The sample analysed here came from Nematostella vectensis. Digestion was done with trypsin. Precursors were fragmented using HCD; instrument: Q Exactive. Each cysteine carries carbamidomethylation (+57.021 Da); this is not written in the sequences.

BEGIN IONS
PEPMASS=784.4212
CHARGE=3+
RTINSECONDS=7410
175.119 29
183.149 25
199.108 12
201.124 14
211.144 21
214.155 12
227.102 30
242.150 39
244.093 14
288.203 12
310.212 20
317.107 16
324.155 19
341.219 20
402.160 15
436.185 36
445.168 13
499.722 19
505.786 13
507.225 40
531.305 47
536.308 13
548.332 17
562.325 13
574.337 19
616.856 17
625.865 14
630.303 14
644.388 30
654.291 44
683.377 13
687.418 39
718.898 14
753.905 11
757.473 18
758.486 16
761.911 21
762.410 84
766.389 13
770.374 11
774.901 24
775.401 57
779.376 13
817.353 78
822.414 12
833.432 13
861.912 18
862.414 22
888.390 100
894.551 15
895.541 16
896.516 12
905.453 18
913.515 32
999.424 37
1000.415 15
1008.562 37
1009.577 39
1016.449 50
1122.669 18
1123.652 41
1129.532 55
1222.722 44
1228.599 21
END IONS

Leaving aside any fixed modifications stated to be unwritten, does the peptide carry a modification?
No modifications to list.

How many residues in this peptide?
20 amino acid residues.

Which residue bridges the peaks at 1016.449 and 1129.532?
Spacing 113.083 -> leucine or isoleucine (L/I), residue mass 113.084.

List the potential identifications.
LKQLGFPEPLVIQAYFACEK [near certain]

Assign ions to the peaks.
PL-CO internal = 183.149, PE-CO internal = 199.108, PL internal = 211.144, QL-CO internal = 214.155, PE internal = 227.102, QL internal = 242.150, PLV internal = 310.212, PEP internal = 324.155, VIQ internal = 341.219, y3 = 436.185, y8-H2O++ = 499.722, b9++ = 505.786, y4 = 507.225, PEPLV internal = 536.308, b10++ = 562.325, y5 = 654.291, b6 = 687.418, y6 = 817.353, y7 = 888.390, b8 = 913.515, y8-NH3 = 999.424, y8 = 1016.449, b10 = 1123.652, y9 = 1129.532, b11 = 1222.722, y10 = 1228.599